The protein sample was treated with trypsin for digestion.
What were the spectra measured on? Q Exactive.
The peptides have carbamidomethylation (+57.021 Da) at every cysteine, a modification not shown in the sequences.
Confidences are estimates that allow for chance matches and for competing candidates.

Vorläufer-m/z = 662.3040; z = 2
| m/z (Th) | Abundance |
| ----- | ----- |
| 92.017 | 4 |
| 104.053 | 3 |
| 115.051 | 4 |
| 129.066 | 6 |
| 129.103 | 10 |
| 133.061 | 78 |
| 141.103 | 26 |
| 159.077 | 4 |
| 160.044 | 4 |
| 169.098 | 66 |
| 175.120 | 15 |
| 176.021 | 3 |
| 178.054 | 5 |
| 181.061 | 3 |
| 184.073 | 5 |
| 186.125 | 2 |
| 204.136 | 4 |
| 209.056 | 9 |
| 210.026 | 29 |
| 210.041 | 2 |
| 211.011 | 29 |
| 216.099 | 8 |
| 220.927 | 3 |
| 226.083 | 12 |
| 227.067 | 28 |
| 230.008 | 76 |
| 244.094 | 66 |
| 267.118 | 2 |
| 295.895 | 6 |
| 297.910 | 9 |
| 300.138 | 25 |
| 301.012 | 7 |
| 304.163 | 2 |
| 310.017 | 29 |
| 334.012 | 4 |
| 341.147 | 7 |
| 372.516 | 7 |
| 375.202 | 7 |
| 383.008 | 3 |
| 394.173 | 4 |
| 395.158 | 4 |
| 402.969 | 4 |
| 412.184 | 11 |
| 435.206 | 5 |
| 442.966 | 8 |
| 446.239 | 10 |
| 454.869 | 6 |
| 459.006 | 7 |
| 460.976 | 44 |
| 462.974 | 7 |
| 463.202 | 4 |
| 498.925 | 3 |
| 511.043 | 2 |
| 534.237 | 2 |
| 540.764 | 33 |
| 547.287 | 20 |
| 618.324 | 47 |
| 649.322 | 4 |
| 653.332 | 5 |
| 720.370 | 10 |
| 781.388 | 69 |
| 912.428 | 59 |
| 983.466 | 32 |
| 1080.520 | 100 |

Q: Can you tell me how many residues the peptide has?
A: The peptide is 12 residues long.

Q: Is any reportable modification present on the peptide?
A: Nope.

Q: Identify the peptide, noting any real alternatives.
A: DQPAMYATAAER, high

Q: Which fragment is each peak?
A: 1080.520 y(10) | 781.388 y(7) | 169.098 internal-PA | 244.094 b(2) | 912.428 y(8) | 618.324 y(6) | 540.764 y(10)^2 | 983.466 y(9) | 227.067 b(2)-NH3 | 141.103 internal-PA-CO | 300.138 internal-PAM | 547.287 y(5) | 175.120 y(1) | 226.083 b(2)-H2O | 412.184 b(4) | 446.239 y(4) | 216.099 a(2) | 341.147 b(3) | 375.202 y(3) | 463.202 internal-PAMY | 395.158 b(4)-NH3 | 394.173 b(4)-H2O | 104.053 imm. M | 304.163 y(2) | 534.237 internal-PAMYA

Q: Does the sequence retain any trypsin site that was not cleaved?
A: No missed cleavages.

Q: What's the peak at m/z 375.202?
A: m/z 375.202 corresponds to y(3), i.e. the last 3 residues (AER), charge 1+.

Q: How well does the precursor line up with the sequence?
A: A theoretical m/z of 662.3035 puts the error at +0.7 ppm.